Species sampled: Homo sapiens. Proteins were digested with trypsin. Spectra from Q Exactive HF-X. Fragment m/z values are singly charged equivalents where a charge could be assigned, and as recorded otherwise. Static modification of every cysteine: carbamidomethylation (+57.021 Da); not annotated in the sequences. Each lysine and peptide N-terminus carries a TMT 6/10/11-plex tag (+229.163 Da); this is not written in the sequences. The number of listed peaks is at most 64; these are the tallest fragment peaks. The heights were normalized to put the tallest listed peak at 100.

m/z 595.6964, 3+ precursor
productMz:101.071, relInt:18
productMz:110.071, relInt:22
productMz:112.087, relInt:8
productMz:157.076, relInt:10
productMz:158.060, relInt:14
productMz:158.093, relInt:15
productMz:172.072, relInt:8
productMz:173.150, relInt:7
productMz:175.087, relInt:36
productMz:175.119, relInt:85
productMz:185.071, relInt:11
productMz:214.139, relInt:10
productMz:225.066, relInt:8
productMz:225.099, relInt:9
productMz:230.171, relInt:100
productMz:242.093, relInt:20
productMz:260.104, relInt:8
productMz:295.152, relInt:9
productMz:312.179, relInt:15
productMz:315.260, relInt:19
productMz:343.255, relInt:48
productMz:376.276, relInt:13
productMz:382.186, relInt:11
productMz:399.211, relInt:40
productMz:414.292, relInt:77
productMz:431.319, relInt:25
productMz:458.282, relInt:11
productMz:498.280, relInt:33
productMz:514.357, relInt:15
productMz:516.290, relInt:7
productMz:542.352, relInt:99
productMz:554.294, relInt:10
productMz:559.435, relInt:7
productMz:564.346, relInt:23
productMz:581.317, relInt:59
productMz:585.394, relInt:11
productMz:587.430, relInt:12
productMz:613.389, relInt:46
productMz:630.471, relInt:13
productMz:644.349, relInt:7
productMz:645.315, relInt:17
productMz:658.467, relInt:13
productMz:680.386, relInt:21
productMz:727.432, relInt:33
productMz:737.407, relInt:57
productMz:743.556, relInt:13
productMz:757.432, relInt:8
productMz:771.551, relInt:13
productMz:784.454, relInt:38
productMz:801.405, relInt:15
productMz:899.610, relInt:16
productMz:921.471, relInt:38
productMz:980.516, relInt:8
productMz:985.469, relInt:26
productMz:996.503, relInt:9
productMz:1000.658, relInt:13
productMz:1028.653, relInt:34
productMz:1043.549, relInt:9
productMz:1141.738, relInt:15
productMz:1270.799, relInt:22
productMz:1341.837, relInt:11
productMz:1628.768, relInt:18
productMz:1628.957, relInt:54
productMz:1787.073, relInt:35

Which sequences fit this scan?
#1 KALQELQAAQAR (99%)

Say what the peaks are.
ion	m/z
immonium Q	101.071
immonium R-17	112.087
y1-17	158.093
y1	175.119
tag ion	230.171
y5	516.290
a1	559.435
b1	587.430
a2	630.471
y6	644.349
b2	658.467
a3	743.556
y7	757.432
b3	771.551
b4	899.610
a5	1000.658
b5	1028.653
b6	1141.738

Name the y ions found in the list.
y1, y5, y6 and y7.